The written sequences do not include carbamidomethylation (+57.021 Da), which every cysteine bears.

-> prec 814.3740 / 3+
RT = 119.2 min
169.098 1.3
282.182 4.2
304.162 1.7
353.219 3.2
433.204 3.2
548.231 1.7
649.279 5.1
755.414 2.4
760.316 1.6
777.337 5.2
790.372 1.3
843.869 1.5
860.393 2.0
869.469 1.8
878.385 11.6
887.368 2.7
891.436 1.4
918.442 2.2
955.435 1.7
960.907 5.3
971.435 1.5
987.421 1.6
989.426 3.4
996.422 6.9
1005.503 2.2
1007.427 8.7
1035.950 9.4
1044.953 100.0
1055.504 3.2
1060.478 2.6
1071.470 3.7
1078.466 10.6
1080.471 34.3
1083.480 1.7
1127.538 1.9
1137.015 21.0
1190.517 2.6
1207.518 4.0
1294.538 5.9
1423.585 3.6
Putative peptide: APLAPAFSIQESEAETQTDEER, carrying a sodium ion in place of a proton (+21.982 Da) at an undetermined site (strong, 90%)
Protein: SAG-related sequence SRS48Q (TGRH88_038610, A0A7J6K071)
Location: 97-118
Species: Toxoplasma gondii
Measured neutral mass: 2440.100 Da
Peak labels: 169.098: b(2) | 282.182: b(3) | 304.162: y(2) | 353.219: b(4) | 433.204: y(3) | 548.231: y(4) | 649.279: y(5) | 755.414: b(8) | 760.316: y(6)-NH3 | 777.337: y(6) | 878.385: y(7) | 887.368: y(15)^2 | 960.907: y(16)^2 | 987.421: y(17)-H2O^2 | 989.426: y(8)-H2O | 996.422: y(17)^2 | 1007.427: y(8) | 1035.950: y(18)-H2O^2 | 1044.953: y(18)^2 | 1071.470: y(19)-H2O^2 | 1078.466: y(9) | 1080.471: y(19)^2 | 1137.015: y(20)^2 | 1207.518: y(10) | 1294.538: y(11)

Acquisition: Species listed for the study: Homo sapiens and Toxoplasma gondii RH. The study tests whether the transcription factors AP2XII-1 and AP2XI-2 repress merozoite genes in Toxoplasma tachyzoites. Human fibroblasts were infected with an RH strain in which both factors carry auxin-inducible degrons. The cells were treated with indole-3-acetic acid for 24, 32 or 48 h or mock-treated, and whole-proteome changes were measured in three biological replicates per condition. Sample details: strain: RH AP2XII-1 mAID / AP2XI-2 mAID; material: infected human foreskin fibroblast cells; genotype: AP2XII-1 and AP2XI-2 conditional double knockdown (auxin-inducible degron); treatment: indole-3-acetic acid (AP2 depletion); time: 48 h; medium: DMEM with 10% fetal bovine serum. The protease used was trypsin. Mass spectrometer: Q Exactive HF.